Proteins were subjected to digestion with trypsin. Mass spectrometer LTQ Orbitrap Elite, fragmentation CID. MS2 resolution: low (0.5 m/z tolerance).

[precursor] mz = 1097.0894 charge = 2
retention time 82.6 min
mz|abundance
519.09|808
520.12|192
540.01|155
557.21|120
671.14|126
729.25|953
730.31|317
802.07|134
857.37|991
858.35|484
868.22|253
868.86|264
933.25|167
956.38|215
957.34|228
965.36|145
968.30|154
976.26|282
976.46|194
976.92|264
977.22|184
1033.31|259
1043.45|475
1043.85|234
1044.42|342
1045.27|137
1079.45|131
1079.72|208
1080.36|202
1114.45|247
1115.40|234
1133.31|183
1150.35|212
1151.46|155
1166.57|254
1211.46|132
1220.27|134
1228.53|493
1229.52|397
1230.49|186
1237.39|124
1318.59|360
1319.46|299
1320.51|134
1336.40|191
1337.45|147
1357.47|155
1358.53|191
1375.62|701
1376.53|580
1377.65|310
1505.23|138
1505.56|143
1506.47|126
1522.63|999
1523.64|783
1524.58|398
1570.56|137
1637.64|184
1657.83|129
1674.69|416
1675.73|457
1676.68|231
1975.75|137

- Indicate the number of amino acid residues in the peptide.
  It has 21 residues.

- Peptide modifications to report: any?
  Nope.

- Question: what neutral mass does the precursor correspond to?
  2192.164 Da, i.e. (m/z − 1.00728) × 2.

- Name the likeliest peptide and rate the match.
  {"GAISENVFFNASVKPLPGFAK": "99%"}

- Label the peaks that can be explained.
  1522.63: y14
857.37: y8
729.25: y7
519.09: y5
1523.64: y14 isotope
1375.62: y13
1376.53: y13 isotope
1228.53: y12
858.35: y8 isotope
1043.45: y10
1675.73: b16 isotope
1674.69: b16
1229.52: y12 isotope
1318.59: b13-H2O
730.31: y7 isotope
868.86: y16++
1114.45: y11
956.38: y9
1150.35: b11
976.46: y18++
520.12: y5 isotope
1358.53: y13-NH3
1336.40: b13
1133.31: b11-NH3
1151.46: b11 isotope
1337.45: b13 isotope
965.36: b9
1975.75: b19
1211.46: y12-NH3
1079.45: b10
671.14: b7
1237.39: b12